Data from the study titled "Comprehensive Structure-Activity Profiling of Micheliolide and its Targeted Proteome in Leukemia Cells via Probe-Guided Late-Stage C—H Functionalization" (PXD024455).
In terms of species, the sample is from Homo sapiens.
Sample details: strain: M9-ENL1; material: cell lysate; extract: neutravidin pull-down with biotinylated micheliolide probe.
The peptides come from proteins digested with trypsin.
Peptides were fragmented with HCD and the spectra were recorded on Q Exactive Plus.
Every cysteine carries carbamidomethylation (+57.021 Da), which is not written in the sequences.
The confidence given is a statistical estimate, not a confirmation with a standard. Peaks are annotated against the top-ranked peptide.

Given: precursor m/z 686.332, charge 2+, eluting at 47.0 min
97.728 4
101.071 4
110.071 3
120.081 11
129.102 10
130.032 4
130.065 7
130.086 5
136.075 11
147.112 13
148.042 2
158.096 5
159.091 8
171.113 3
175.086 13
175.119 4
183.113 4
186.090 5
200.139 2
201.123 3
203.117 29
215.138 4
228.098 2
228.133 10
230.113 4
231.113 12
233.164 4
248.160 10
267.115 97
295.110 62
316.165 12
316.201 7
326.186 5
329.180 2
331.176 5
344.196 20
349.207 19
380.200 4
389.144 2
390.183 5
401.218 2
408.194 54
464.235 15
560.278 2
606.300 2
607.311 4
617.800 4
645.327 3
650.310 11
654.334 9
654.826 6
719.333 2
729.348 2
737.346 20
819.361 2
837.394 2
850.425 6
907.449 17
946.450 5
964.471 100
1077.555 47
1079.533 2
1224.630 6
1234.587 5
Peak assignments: 120.081 is imm(F); 129.102 is y1-H2O; 130.086 is y1-NH3; 147.112 is y1; 159.091 is imm(W); 171.113 is internal IG; 183.113 is internal LS-H2O; 201.123 is internal LS; 228.133 is internal IGG; 231.113 is b2-CH4SO; 248.160 is y2; 267.115 is a2; 295.110 is b2; 344.196 is b3-CH4SO; 349.207 is y3; 380.200 is a3; 389.144 is internal SWD; 390.183 is b3-H2O; 401.218 is b4-CH4SO; 408.194 is b3; 464.235 is y4; 650.310 is y5; 654.334 is precursor-CH4SO²⁺; 719.333 is y6-H2O; 737.346 is y6; 850.425 is y7; 907.449 is y8; 964.471 is y9; 1077.555 is y10; 1224.630 is y11
Sequence: M[Oxidation]FIGGLSWDTTK
Probability: 0.99
Other contenders: none found
Mods: oxidation on M1
Molecular formula: C62H94N14O19S
Intensity explained: 77%
Bond coverage: 11 of 11
Source protein: Heterogeneous nuclear ribonucleoprotein D0 (HNRNPD, Q14103)
Location: 99-110
Protein's organism: Homo sapiens
Observed mass: 1370.649 Da